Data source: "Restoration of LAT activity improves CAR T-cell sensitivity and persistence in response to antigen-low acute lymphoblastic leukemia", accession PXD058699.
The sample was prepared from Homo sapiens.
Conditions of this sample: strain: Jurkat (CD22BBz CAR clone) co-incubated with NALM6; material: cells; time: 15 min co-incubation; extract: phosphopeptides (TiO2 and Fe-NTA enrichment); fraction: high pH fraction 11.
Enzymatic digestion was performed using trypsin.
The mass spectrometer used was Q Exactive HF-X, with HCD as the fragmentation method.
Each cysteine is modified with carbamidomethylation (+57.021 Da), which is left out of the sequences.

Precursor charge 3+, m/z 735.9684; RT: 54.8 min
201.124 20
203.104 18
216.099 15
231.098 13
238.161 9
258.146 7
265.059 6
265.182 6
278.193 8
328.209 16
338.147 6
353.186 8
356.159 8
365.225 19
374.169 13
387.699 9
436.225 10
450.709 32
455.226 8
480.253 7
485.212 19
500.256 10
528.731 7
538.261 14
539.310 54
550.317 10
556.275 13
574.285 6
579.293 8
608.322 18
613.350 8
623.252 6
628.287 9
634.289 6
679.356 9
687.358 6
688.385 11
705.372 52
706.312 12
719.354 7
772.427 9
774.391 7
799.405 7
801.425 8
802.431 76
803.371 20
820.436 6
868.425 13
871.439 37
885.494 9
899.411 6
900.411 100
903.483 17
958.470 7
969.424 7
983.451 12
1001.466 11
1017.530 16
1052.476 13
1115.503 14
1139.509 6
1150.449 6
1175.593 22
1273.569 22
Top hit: TEM[+15.9949]DK[+4.0251]S[+79.9663]PFNSPS[+79.9663]PQDSPR[+6.0201] [0.90]
Formula: C78[13C]6H128[2H]4N24O39P2S | Matched intensity: 27% | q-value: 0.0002 | Protein: Nuclear factor 1 C-type (NFIC, P08651) | Position in protein: 328-345 | Protein's organism: Homo sapiens | Neutral mass: 2204.883 Da
Ions assigned:
201.124 20 unknown
203.104 18 a2
216.099 15 unknown
231.098 13 b2
238.161 9 unknown
258.146 7 unknown
265.059 6 unknown
265.182 6 unknown
278.193 8 y2
328.209 16 unknown
338.147 6 unknown
353.186 8 y6^2+
356.159 8 unknown
365.225 19 y3
374.169 13 unknown
387.699 9 y7-H3PO4^2+
436.225 10 y8-H3PO4^2+
450.709 32 unknown
455.226 8 unknown
480.253 7 y4
485.212 19 y8^2+
500.256 10 unknown
528.731 7 y9^2+
538.261 14 unknown
539.310 54 unknown
550.317 10 unknown
556.275 13 unknown
574.285 6 unknown
579.293 8 unknown
608.322 18 unknown
613.350 8 unknown
623.252 6 unknown
628.287 9 unknown
634.289 6 unknown
679.356 9 unknown
687.358 6 y6-H2O
688.385 11 unknown
705.372 52 y6
706.312 12 unknown
719.354 7 unknown
772.427 9 unknown
774.391 7 y7-H3PO4
799.405 7 unknown
801.425 8 unknown
802.431 76 unknown
803.371 20 unknown
820.436 6 unknown
868.425 13 unknown
871.439 37 y8-H3PO4
885.494 9 unknown
899.411 6 unknown
900.411 100 unknown
903.483 17 unknown
958.470 7 y9-H3PO4
969.424 7 y8
983.451 12 unknown
1001.466 11 unknown
1017.530 16 unknown
1052.476 13 b9-H3PO4
1115.503 14 unknown
1139.509 6 b10-H3PO4
1150.449 6 b9
1175.593 22 unknown
1273.569 22 unknown